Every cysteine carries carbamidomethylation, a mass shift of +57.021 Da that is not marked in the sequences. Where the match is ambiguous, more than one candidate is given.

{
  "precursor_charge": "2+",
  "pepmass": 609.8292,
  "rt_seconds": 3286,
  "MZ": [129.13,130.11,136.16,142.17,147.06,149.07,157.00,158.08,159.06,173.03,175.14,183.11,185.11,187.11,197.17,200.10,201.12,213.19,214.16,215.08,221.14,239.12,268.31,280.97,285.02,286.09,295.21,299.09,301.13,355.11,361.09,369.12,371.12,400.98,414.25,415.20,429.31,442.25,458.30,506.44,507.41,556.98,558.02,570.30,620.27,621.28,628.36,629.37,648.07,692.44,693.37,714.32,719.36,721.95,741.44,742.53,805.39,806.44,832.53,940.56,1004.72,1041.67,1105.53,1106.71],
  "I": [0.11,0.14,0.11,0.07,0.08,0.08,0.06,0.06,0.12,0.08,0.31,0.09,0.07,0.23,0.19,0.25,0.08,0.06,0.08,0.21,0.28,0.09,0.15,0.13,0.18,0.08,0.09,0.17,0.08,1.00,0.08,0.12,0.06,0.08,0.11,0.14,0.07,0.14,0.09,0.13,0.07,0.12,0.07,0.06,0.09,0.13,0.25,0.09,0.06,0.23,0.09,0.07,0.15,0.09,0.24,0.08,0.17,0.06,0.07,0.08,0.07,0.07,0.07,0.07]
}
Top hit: LTAQIADALM[Oxidation]R 99%
Formula: C51H91N15O17S
Calculated monoisotopic mass: 1217.6438 Da
Error: +0.0 ppm
Matched intensity: 25%
Cleavages seen: 6 of 10
From protein: GTP cyclohydrolase 1 (folE, I7FU46)
Residues: 137-147
Identified fragments:
158.08 y1-17
175.14 y1
187.11 a2
197.17 b2-18
215.08 b2
268.31 b3-18
414.25 b4
570.30 a6
621.28 y5
692.44 y6
693.37 y6 M+1
805.39 y7
806.44 y7 M+1
1105.53 y10

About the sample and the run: The sample was obtained from Mycolicibacterium smegmatis. The sample: material: whole cells; medium: Middlebrook 7H9; time: mid-exponential phase (OD600 0.8); genotype: nagA deletion mutant. Proteins were proteolysed with trypsin. Data acquired on Orbitrap Fusion. Fragments were measured at unit resolution, so match them within 0.5 m/z.